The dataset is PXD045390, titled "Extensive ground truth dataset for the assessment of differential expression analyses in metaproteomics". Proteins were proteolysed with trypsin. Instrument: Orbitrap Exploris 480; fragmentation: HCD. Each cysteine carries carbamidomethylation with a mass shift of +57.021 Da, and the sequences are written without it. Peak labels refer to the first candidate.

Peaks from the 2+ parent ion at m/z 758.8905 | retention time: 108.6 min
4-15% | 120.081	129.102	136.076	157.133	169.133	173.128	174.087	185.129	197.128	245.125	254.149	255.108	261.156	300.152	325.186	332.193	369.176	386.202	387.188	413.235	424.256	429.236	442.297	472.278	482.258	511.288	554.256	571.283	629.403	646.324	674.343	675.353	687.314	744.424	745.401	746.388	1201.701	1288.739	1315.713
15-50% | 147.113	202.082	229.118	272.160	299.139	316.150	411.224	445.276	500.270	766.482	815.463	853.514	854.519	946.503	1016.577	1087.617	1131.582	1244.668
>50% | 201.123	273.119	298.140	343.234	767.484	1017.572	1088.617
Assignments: 147.113 y1 +K | 261.156 y2 +N | 332.193 y3 +A | 445.276 y4 +L | 629.403 y6 +AI | 744.424 y7 +D | 815.463 y8 +A | 946.503 y9 +M | 1131.582 y11 +NA | 1244.668 y12 +L | 1315.713 y13 +A | 202.082 b2 +NS | 273.119 b3 +A | 386.202 b4 +L | 571.283 b6 +NA | 129.102 y1-H2O | 500.270 y10-H2O++ | 255.108 b3-H2O | 369.176 b4-NH3 | 554.256 b6-NH3 | 174.087 a2 | 245.125 a3 | 254.149 int. SAL-H2O | 272.160 int. SAL | 300.152 int. DAI
Likeliest peptide: NSALNAMADAILANK - 0.99
Precursor mass error: -3.3 ppm | Explained intensity: 32% | Bond coverage: 11 of 14 | Residues whose order the peaks leave open: N1-S2, N5-A6, A10-I11
Likely interfering peptide: DLSLAYSPGVAVPVK (2+, m/z 758.42): 229.118 b2 | 316.150 b3 | 343.234 y3 | 429.236 b4 | 766.482 y8 | 853.514 y9 | 1016.577 y10 | 1087.617 y11